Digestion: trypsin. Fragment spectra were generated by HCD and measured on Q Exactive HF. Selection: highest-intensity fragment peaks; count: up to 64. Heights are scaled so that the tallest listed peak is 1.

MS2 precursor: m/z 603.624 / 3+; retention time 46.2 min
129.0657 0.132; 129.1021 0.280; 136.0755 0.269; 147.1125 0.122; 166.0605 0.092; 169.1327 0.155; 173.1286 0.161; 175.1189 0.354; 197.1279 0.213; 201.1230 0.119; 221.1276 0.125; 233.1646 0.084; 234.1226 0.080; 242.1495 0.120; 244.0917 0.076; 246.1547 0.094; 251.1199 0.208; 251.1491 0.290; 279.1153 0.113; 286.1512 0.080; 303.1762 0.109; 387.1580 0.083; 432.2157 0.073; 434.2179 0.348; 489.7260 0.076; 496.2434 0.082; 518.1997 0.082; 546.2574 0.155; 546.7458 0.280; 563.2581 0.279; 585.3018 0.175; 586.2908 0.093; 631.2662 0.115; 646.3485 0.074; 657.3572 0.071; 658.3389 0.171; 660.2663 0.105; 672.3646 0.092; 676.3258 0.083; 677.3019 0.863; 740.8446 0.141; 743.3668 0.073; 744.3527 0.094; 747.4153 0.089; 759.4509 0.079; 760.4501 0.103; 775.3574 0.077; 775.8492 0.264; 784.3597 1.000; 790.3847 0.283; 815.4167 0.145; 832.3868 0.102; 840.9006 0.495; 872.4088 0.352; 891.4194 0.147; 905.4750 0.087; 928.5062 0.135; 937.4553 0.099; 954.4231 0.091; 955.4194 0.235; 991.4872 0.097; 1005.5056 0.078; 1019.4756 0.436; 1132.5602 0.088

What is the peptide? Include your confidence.
GALSEREQ(+0.98)FLNEMQR
Estimated probability: 98%

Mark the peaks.
175.12 [y1]; 303.18 [y2]; 434.22 [y3]; 563.26 [y4]; 677.30 [y5]; 790.38 [y6]; 937.46 [y7]; 676.33 [y10(2+)]; 740.84 [y11(2+)]; 784.36 [y12(2+)]; 840.90 [y13(2+)]; 129.07 [b2]; 242.15 [b3]; 743.37 [b7]; 872.41 [b8]; 1019.48 [b9]; 1132.56 [b10]; 286.15 [y2-17]; 775.36 [y12-18(2+)]; 775.85 [y12-17(2+)]; 832.39 [y13-17(2+)]; 991.49 [a9]; 173.13 [internal-LS-28]; 201.12 [internal-LS]; 244.09 [internal-NE]

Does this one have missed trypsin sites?
Total missed: 1 (after R6).